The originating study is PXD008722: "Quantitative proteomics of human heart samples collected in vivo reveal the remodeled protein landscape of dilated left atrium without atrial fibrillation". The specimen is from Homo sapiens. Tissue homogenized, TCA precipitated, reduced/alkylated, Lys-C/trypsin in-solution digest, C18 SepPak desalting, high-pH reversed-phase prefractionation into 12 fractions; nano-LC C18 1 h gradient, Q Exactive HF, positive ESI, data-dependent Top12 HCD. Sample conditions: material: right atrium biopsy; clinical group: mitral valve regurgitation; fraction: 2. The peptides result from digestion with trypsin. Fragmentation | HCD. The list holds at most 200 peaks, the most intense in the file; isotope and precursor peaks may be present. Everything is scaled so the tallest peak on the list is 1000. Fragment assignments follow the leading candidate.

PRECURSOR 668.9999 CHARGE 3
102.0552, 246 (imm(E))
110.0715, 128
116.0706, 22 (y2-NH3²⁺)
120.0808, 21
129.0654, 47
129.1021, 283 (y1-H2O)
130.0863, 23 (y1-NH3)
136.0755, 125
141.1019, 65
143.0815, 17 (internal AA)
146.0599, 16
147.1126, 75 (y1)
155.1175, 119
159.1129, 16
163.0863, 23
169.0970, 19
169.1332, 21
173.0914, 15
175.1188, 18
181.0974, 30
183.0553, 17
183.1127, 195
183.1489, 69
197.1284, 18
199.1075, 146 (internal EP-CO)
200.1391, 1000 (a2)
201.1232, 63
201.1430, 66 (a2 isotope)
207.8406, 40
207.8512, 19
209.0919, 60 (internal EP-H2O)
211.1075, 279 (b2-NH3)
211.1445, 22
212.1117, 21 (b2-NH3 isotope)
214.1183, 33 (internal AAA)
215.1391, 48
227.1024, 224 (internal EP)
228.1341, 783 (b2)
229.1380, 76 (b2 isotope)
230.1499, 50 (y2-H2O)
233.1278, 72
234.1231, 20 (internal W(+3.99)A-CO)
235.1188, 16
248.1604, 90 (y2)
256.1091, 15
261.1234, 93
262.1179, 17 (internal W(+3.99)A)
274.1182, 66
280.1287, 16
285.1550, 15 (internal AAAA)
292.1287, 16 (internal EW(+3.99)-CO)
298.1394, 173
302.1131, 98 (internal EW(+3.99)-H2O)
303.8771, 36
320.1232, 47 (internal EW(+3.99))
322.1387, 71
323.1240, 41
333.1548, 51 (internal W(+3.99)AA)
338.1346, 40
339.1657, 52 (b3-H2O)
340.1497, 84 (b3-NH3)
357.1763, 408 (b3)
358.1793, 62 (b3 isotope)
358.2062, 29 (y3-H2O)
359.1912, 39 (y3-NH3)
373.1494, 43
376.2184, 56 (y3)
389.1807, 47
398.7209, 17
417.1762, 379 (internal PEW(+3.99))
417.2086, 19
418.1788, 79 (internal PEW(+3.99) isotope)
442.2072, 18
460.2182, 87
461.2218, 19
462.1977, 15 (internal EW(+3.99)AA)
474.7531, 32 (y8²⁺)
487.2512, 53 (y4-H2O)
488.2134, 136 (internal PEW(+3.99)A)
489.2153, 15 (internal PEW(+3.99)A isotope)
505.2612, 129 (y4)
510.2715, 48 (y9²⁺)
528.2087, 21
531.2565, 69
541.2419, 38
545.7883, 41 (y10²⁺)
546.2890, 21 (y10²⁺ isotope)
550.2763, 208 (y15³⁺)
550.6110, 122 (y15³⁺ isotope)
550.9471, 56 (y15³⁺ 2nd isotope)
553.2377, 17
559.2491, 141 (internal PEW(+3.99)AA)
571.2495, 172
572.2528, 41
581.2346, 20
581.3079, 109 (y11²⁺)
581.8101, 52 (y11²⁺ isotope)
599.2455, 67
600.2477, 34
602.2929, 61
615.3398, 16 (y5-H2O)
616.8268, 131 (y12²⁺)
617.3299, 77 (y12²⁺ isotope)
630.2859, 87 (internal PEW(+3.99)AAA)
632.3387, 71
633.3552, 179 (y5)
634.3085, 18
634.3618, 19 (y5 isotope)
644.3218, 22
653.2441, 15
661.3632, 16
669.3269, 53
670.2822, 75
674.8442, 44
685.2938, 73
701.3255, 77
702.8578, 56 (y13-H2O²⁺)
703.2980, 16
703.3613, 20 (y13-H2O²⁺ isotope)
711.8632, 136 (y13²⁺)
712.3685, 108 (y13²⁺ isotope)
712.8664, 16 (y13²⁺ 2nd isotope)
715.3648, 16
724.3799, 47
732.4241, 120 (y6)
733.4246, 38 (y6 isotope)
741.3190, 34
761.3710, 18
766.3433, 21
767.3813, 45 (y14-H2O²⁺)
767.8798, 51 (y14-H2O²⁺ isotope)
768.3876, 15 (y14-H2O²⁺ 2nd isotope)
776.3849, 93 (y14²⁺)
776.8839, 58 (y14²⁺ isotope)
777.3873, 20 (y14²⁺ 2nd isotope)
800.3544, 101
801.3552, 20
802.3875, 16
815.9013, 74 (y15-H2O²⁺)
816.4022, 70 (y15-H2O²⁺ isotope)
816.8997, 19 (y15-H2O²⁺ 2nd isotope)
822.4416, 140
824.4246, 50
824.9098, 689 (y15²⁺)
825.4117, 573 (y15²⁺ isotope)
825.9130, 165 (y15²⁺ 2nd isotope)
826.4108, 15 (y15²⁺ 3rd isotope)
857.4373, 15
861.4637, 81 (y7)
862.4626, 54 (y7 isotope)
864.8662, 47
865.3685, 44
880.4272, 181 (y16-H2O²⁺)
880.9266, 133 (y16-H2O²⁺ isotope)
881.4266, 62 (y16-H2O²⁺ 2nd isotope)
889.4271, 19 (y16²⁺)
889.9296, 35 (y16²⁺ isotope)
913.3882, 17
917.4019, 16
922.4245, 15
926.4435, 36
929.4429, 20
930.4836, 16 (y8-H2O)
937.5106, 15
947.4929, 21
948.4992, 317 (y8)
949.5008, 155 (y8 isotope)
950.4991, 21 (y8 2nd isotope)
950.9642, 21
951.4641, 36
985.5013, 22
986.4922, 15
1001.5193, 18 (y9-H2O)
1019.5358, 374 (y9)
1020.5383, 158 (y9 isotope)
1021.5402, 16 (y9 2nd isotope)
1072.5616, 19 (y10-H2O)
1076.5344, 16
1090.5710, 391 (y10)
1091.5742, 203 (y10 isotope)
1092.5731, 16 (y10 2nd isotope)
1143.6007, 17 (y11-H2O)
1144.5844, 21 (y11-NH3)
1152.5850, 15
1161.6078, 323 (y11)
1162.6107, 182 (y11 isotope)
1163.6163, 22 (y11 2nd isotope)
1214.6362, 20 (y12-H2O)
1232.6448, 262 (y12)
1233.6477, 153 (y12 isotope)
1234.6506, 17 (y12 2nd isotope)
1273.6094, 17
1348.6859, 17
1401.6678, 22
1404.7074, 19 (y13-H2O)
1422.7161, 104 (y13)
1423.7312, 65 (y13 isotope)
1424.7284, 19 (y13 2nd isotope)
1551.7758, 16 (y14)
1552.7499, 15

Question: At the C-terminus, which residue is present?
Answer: K, that is, lysine.

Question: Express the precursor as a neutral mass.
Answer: Take the m/z, subtract 1.00728, multiply what remains by 3, and you get 2003.978 Da.

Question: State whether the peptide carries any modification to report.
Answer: Affirmative: oxidation to kynurenine on W6.

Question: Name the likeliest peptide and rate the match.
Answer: NLEPEW(+3.99)AAAASEVKEQTK
Certainty: very likely, 90%
Other possibilities: -